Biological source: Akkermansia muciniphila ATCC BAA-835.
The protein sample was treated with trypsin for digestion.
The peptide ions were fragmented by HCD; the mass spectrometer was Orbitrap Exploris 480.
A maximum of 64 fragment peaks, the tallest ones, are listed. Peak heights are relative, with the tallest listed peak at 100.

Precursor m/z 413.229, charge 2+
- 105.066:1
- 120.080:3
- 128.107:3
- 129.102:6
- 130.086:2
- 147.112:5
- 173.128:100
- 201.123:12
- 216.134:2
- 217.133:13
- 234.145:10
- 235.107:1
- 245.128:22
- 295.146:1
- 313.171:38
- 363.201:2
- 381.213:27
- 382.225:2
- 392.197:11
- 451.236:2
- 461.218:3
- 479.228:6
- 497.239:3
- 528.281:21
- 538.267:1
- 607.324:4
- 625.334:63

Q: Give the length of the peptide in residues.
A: Residue count: 7.

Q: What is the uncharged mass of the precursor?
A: The value is 824.443 Da, the product of (m/z − 1.00728) and 2.

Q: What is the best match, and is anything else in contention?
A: SIPFFSK, probability 99%

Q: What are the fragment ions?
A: 173.13 is a2+; 625.33 is y5+; 313.17 is y5++; 381.21 is y3+; 245.13 is PF internal; 528.28 is y4+; 217.13 is PF-CO internal; 201.12 is b2+; 392.20 is PFF internal; 234.15 is y2+; 129.10 is y1-H2O+; 479.23 is PFFS internal; 147.11 is y1+; 607.32 is y5-H2O+; 120.08 is imm. F; 216.13 is y2-H2O+; 363.20 is y3-H2O+; 130.09 is y1-NH3+; 295.15 is FF internal; 235.11 is FS internal

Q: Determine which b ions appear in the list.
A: b2.

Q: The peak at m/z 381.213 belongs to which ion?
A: m/z 381.213 corresponds to y3+, i.e. the last 3 residues (FSK), charge 1+.

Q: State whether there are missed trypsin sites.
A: No missed cleavages.